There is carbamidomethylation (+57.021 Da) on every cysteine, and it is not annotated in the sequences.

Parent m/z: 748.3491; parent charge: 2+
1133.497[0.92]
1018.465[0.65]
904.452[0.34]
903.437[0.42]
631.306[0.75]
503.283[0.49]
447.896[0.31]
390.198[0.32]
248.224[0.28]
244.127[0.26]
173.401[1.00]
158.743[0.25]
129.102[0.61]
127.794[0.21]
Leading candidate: SFKDN(deam)EGVDLGADK, 90%
Formula: C63H98N16O26 | Precursor error: -0.1 ppm | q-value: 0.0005 | Protein: Chaperone protein DnaK (dnaK, A0A0D8FY77) | Order not shown by the fragments: S1-F2, E6-D9, G11-K14
Fragment ions: 1133.497 -> y11, 631.306 -> y12^2, 1018.465 -> y10, 129.102 -> y1-18, 503.283 -> y5, 903.437 -> y9, 390.198 -> y4, 244.127 -> y2-18

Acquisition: Organism: Ferrimicrobium acidiphilum DSM 19497. Sample conditions: run type: fraction series; strain: DSM 19497; material: cells; fraction: basic reverse phase fraction 02. Digestion protease: trypsin. Spectra were acquired by HCD fragmentation; the instrument was Orbitrap Fusion.